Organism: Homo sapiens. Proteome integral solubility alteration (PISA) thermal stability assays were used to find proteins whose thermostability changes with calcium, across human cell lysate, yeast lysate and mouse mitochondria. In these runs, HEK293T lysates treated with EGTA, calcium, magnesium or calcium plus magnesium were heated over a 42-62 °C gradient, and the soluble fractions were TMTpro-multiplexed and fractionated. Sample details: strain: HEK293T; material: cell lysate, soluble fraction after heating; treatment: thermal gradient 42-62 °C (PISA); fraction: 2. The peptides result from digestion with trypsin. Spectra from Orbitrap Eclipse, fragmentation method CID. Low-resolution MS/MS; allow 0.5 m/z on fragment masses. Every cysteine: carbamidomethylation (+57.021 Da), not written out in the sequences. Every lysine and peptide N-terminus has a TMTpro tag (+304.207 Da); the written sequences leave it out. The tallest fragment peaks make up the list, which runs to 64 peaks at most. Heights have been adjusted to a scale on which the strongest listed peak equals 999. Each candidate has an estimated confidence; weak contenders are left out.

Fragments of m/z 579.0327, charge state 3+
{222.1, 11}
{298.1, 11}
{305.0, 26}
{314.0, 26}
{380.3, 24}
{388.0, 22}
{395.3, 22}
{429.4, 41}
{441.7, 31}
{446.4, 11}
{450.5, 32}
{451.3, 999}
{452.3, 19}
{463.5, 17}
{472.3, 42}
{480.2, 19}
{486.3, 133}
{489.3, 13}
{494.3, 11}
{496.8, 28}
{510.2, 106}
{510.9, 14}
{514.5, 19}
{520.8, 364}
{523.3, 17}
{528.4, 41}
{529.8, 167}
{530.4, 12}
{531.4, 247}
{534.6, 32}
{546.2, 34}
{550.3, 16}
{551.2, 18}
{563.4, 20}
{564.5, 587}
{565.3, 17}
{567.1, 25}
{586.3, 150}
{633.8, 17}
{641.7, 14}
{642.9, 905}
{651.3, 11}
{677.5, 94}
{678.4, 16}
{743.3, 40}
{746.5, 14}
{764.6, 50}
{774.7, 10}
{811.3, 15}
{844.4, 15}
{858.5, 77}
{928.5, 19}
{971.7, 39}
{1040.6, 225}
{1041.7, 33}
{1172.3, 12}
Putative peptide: LIPDDLSLLK - secure
Formula: C68[13C]14H141N13[15N]4O22
Share of listed intensity explained: 82%
From protein: NFATC2-interacting protein (NFATC2IP, Q8NCF5)
Position in protein: 136-145
Organism: Homo sapiens
Measured neutral mass: 1734.076 Da
Residues whose order the peaks leave open: L1-I2, P3-D4
Explained peaks: y1 = 451.3, y2 = 564.5, y3 = 677.5, y4 = 764.6, y6++ = 496.8, b2 = 531.4, b5 = 858.5, b6 = 971.7, b6++ = 486.3, b7++ = 529.8, b8++ = 586.3, b9++ = 642.9, b7-H2O = 1040.6, b7-H2O++ = 520.8, y1 M+1 = 452.3, y2 M+1 = 565.3, y3 M+1 = 678.4, b7-H2O M+1 = 1041.7